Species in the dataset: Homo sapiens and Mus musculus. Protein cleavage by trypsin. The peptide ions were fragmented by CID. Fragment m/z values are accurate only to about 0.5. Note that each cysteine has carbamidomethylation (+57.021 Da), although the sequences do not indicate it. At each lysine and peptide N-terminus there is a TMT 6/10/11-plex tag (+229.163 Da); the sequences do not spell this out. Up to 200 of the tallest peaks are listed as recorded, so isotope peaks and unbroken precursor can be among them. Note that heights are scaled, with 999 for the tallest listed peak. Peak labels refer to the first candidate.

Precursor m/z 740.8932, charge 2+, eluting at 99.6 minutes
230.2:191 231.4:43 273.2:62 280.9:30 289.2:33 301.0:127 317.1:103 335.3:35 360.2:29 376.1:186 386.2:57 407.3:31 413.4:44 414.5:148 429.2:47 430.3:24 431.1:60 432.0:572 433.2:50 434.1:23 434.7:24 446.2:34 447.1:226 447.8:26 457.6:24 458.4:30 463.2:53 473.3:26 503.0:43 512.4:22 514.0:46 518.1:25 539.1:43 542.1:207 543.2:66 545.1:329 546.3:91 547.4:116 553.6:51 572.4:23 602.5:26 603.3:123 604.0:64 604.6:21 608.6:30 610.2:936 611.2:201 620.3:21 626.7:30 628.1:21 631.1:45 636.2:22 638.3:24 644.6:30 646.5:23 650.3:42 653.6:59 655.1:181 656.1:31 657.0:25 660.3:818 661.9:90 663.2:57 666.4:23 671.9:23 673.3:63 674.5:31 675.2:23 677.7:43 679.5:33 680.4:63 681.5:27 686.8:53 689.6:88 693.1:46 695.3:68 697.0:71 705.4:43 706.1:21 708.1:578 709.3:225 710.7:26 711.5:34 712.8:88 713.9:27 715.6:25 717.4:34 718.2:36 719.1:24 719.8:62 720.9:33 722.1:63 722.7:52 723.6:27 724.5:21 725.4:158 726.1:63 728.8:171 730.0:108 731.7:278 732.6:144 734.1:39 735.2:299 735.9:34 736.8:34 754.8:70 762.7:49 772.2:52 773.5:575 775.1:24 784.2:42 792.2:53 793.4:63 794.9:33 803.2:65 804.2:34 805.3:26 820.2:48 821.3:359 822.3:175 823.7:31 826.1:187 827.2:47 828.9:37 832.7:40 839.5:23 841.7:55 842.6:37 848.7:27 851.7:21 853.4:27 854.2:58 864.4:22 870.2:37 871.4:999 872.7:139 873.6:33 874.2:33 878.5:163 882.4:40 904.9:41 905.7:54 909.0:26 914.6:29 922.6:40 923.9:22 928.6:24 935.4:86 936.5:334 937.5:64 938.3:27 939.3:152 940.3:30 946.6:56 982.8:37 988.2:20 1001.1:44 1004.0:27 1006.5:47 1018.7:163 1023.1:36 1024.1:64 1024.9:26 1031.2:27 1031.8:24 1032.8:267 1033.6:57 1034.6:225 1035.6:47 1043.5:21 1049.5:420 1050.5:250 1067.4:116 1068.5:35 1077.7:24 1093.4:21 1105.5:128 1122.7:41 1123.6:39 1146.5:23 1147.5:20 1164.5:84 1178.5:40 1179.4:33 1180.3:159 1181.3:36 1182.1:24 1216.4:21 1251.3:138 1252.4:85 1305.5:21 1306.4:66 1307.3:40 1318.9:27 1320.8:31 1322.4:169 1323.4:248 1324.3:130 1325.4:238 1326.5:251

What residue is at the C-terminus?
The residue is arginine (R).

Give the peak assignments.
871.4  b6
610.2  y4
708.1  y5-NH3
731.7  precursor-H2O++
709.3  y5-NH3 iso1
542.1  b3
611.2  y4 iso1
826.1  y6
655.1  b4
1180.3  y9
725.4  y5
939.3  y7
301.0  b1
1067.4  y8
543.2  b3 iso1
386.2  a2
463.2  y3
827.2  y6 iso1
1178.5  b8
1181.3  y9 iso1
1068.5  y8 iso1
1179.4  b8 iso1
656.1  b4 iso1
940.3  y7 iso1
853.4  b6-H2O
638.3  b4-NH3

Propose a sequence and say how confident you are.
ALQITDFCQR (99%)

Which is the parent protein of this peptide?
Vacuolar protein sorting 13D (Vps13d, B1ART2, Mus musculus), residues 3789 to 3798.